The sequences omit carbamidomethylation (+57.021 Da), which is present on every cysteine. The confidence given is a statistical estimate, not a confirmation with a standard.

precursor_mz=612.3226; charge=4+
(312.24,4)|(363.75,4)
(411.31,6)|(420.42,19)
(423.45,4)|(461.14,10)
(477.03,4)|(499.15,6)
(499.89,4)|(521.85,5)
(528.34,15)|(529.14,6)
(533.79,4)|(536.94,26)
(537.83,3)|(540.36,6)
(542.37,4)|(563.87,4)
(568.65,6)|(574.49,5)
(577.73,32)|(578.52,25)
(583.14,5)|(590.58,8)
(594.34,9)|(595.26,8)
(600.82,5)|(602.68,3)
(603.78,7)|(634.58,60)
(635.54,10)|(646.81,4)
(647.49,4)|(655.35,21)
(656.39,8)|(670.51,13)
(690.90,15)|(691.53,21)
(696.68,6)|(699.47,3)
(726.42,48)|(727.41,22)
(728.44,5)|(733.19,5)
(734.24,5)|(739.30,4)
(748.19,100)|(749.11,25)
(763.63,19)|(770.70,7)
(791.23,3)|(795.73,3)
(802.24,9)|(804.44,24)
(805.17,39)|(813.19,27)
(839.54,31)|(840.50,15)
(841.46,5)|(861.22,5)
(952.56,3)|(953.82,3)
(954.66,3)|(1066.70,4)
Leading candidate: HLRTESDSEVLLNILADEVHR [confident, 99%]
Modifications: none; Monoisotopic mass: 2445.2612 Da; Error: +0.0 ppm; Explained intensity: 59%; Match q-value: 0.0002; Protein: amidophosphoribosyltransferase (CHLRE_05g234638v5, A0A2K3DSL4); Residues: 205-225; Protein's organism: Chlamydomonas reinhardtii; Measured neutral mass: 2445.261 Da
Annotated peaks:
- b(13)++, 748.19
- b(11)++, 634.58
- y(6), 726.42
- b(10)++, 577.73
- y(7), 839.54
- y(14)+++ or b(14)+++, 536.94
- y(14)++ or b(14)++, 804.44
- y(6) 13C, 727.41
- y(5), 655.35
- b(7)++ or y(7)++, 420.42
- b(9)++, 528.34
- y(7) 13C, 840.50
- b(12)++, 690.90
- b(12)+++, 461.14
- y(5) 13C, 656.39
- y(10)++, 590.58
- y(4), 540.36
- y(3), 411.31
- b(15)++, 861.22
- y(2), 312.24
- y(9), 1066.70
- y(8), 952.56

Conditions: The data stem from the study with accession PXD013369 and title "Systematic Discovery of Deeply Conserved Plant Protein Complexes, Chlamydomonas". organism=Chlamydomonas reinhardtii. Conditions of this sample: run type: fraction series; strain: UTEX 2337 (cell wall-less); material: whole cells; extract: nuclear extract (CelLytic PN kit); method: size exclusion fractionation (BioSep-SEC-s4000), Orbitrap Fusion; fraction: 27. Protease for the digest: trypsin. The fragment scans are low resolution (about ±0.5 m/z).